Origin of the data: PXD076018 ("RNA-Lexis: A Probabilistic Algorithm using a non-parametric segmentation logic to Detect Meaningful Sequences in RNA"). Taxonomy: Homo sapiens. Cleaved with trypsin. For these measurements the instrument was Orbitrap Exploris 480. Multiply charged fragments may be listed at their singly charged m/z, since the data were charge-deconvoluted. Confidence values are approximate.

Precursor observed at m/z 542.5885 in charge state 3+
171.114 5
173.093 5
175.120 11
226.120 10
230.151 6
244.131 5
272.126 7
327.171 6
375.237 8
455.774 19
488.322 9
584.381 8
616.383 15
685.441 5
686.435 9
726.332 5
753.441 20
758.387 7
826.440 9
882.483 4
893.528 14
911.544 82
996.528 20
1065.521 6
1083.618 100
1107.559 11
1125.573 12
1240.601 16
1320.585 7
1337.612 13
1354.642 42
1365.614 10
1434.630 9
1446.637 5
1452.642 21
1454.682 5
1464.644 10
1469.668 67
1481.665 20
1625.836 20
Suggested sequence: [+57.0215]-VDNDENEHQLSLR
Assignment confidence: likely, 80%
Alternative assignments: VD[+57.0215]NDENEHQLSLR (long shot, 5%); something else (long shot, 15%)
The site of the modification is ambiguous.
Species: Homo sapiens
Assignments for the leading candidate:
175.120	y1
375.237	y3
488.322	y4
616.383	y5
753.441	y6
882.483	y7
996.528	y8
1125.573	y9
1240.601	y10
1354.642	y11
1469.668	y12
272.126	b2
726.332	b12²⁺
1107.559	y9-H2O
1337.612	y11-NH3
1452.642	y12-NH3
1434.630	b12-NH3
244.131	a2